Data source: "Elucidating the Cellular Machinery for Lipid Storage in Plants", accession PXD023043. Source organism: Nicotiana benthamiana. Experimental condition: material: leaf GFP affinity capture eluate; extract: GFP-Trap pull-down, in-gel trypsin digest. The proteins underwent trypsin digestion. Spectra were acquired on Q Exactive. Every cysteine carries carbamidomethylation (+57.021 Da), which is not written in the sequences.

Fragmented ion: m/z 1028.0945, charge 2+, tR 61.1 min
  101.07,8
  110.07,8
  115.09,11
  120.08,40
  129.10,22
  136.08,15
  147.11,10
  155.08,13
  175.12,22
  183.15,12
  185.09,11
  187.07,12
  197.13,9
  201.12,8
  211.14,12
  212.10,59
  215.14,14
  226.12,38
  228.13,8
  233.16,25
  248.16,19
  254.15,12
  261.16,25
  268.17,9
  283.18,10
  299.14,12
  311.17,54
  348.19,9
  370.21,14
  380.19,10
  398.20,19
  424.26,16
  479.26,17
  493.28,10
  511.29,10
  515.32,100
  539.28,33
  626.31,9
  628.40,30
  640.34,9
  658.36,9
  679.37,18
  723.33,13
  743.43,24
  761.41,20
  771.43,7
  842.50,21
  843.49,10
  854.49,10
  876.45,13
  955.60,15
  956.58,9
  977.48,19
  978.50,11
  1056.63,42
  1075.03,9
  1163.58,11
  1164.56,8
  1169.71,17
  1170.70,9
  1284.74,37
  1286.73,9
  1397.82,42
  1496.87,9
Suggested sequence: IFSPNVLDITLVDLPGITK [secure, 99%]
Modifications: none
Chemical formula: C96H159N21O28
Monoisotopic mass: 2054.1663 Da
Precursor mass error: +3.9 ppm
Intensity explained: 66%
Bond coverage: 13 of 18
Stretches of unproven order: I1-F2, P4-N5, T10-L11, P15-I17
What each peak is: y1 +K = 147.11 | y2 +T = 248.16 | y5 +PGI = 515.32 | y6 +L = 628.40 | y7 +D = 743.43 | y8 +V = 842.50 | y10 +TL = 1056.63 | y11 +I = 1169.71 | y12 +D = 1284.74 | y13 +L = 1397.82 | y14 +V = 1496.87 | y16(2+) +PN = 854.49 | b2 +IF = 261.16 | b3 +S = 348.19 | b6 +PNV = 658.36 | b7 +L = 771.43 | y1-18 = 129.10 | b6-18 = 640.34 | a2 = 233.16 | int PG = 155.08 | int LP-28 = 183.15 | int SP = 185.09 | int IT-18 = 197.13 | int LP = 211.14 | int PN = 212.10 | int IT = 215.14 | int LPG = 268.17 | int SPN = 299.14 | int PNV = 311.17 | int SPNV = 398.20 | int PNVL = 424.26 | int PNVLD = 539.28 | imm(F) = 120.08